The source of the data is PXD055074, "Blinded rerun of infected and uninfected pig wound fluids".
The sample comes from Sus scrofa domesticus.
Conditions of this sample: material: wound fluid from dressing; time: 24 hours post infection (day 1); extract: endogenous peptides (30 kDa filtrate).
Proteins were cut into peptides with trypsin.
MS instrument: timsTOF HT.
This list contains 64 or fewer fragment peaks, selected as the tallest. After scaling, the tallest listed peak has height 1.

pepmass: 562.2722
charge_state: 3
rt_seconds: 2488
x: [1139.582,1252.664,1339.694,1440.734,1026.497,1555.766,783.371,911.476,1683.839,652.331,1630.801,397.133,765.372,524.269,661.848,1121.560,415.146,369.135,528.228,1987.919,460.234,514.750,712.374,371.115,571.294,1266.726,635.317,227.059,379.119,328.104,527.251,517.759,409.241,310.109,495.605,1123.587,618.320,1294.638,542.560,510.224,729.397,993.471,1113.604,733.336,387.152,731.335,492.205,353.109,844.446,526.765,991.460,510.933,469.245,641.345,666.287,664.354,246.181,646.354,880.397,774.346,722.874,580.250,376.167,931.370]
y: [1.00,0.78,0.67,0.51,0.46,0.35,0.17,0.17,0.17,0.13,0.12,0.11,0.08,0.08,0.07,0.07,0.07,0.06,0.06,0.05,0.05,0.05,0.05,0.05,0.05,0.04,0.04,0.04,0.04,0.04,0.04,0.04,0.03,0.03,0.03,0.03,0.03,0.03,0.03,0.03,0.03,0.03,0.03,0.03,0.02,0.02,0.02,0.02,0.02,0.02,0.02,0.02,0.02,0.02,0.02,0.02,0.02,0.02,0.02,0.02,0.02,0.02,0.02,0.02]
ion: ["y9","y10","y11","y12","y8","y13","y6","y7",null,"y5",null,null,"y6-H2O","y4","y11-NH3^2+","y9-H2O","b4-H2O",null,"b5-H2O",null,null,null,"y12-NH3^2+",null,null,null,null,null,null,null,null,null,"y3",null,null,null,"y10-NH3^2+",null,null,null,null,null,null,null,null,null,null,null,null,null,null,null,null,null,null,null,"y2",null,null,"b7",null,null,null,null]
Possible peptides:
1) EDTSLLDKMQDYVK - 99%
Mods: none; Chemical formula: C72H117N17O27S; Calculated mass: 1683.8026 Da; Mass error: -4.6 ppm; Intensity explained: 74%; Bond coverage: 12 of 13; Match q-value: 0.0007; Neutral mass: 1683.795 Da; Cleavage: one end was not made by the enzyme; Residues the ladder does not order: V13-K14